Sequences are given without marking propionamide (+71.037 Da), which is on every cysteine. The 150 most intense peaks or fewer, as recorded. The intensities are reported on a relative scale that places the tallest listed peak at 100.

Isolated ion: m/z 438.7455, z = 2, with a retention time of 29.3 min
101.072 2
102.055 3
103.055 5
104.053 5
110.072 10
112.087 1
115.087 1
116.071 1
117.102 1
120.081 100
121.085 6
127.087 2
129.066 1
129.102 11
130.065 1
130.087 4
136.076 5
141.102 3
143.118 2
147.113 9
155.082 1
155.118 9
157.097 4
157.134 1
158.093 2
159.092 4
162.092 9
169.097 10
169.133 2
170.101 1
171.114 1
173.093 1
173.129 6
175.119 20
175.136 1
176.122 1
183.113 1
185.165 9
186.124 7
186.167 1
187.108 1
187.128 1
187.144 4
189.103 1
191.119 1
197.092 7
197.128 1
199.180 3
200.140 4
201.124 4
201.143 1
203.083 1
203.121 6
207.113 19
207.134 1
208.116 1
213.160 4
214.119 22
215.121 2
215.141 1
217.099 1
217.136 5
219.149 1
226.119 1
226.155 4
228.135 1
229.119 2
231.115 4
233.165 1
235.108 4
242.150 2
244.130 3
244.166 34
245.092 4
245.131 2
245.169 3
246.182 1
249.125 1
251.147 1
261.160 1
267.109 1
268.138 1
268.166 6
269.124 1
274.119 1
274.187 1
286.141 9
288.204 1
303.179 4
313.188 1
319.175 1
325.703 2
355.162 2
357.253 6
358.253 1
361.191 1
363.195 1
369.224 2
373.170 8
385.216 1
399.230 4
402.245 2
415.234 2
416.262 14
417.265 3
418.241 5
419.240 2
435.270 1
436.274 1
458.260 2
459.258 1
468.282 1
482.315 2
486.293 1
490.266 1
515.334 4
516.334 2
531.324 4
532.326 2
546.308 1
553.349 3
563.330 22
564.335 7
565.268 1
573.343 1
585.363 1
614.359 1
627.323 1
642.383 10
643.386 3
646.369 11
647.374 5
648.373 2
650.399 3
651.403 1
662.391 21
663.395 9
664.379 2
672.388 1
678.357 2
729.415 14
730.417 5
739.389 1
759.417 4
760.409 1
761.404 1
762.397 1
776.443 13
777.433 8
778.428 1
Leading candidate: FSGVELPK - 99%
Formula: C41H65N9O12; Theoretical neutral mass: 875.4753 Da; Error: +1.3 ppm; Cleavages seen: 7 of 7; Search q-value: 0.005
Fragment matches: [(147.113, "y1 +K"), (244.166, "y2 +P"), (357.253, "y3 +L"), (486.293, "y4 +E"), (585.363, "y5 +V"), (642.383, "y6 +G"), (729.415, "y7 +S"), (235.108, "b2 +FS"), (129.102, "y1-H2O"), (130.087, "y1-NH3"), (226.155, "y2-H2O"), (468.282, "y4-H2O"), (217.099, "b2-H2O"), (274.119, "b3-H2O"), (207.113, "a2"), (226.119, "int. SGV-H2O"), (244.130, "int. SGV"), (286.141, "int. GVE"), (373.170, "int. SGVE"), (102.055, "imm E"), (120.081, "imm F"), (121.085, "imm F M+1"), (208.116, "a2 M+1"), (245.169, "y2 M+1"), (358.253, "y3 M+1"), (643.386, "y6 M+1"), (730.417, "y7 M+1")]

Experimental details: The peptides result from digestion with trypsin. Which instrument? Q Exactive.